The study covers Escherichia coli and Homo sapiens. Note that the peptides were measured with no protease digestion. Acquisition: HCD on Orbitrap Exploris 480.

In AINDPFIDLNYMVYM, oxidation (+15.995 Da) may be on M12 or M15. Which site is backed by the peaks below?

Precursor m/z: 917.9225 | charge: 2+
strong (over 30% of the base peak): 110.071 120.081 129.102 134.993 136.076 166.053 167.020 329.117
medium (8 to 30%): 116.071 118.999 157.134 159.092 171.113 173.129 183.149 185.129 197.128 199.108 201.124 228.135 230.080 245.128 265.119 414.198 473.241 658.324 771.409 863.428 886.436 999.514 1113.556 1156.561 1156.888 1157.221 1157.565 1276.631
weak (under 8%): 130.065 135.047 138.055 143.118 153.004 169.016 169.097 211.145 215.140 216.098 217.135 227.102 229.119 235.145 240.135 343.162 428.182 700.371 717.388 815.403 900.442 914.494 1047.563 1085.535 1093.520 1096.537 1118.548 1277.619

Fits M15, not M12: y1 at 166.053, y2 at 329.117 and y3 at 428.182. The site turns out to be M15: AINDPFIDLNYMVYM(ox).

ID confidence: 0.99
Peak annotations: 120.081 = imm F; 136.076 = imm Y; 157.134 = a2; 166.053 = y1; 185.129 = b2; 201.124 = internal ID-CO; 217.135 = internal PF-CO; 228.135 = internal IN; 229.119 = internal ID; 245.128 = internal PF; 265.119 = y2-CH4SO; 329.117 = y2; 343.162 = internal IND; 414.198 = b4; 428.182 = y3; 473.241 = internal DPFI; 658.324 = b6; 700.371 = internal PFIDLN; 771.409 = b7; 886.436 = b8; 999.514 = b9; 1096.537 = b10-NH3; 1113.556 = b10; 1276.631 = b11